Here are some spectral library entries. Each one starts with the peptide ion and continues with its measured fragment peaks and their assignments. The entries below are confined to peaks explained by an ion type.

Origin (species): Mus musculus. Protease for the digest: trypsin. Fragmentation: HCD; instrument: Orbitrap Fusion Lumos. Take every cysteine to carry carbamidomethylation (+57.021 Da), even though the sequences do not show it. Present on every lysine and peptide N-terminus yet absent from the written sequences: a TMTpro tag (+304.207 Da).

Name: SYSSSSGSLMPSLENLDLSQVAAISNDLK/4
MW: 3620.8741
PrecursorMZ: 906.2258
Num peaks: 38
104.05 7 immonium M
173.13 8 int(SL-CO)
185.09 14 int(PS)
201.12 12 int(SL)
228.14 7 int(NL)
229.12 7 int(LD)
280.17 9 int(PSL-H2O)
298.18 8 int(PSL)
305.22 10 intact tag
317.11 15 int(SND)
427.22 24 int(PSLE)
451.32 92 y1
541.26 11 int(PSLEN)
555.31 20 b2
564.40 63 y2
642.34 27 b3
654.35 24 int(PSLENL)
679.43 23 y3
711.36 16 b4-H2O
729.37 21 b4
793.47 34 y4
798.39 20 b5-H2O
816.40 32 b5
863.48 14 y5-NH3
880.51 83 y5
960.46 16 b7
993.59 23 y6
1019.50 10 a8
1029.48 100 b8-H2O
1047.50 65 b8
1047.61 14 y7-NH3
1064.63 25 y7
1135.67 35 y8
1142.56 21 b9-H2O
1160.58 41 b9
1291.62 35 b10
1449.83 10 y11
1450.83 10 y11 iso1
Confidence: almost certain

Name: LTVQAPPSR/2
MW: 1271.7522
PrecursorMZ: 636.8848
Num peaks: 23
112.09 5 immonium R-NH3
175.12 62 y1
299.17 19 int(VQA)
305.21 45 intact tag
342.18 18 y3-NH3
359.21 7 y3
390.30 25 a1
396.23 42 int(VQAP)
418.30 54 b1
439.23 100 y4-NH3
456.26 92 y4
510.27 10 y5-NH3
519.35 38 b2
527.29 29 y5
600.40 8 b3-H2O
618.41 30 b3
627.88 26 precursor-H2O^2+
655.35 19 y6
718.48 11 a4
746.47 65 b4
754.42 17 y7
817.51 92 b5
855.47 70 y8
Confidence: almost certain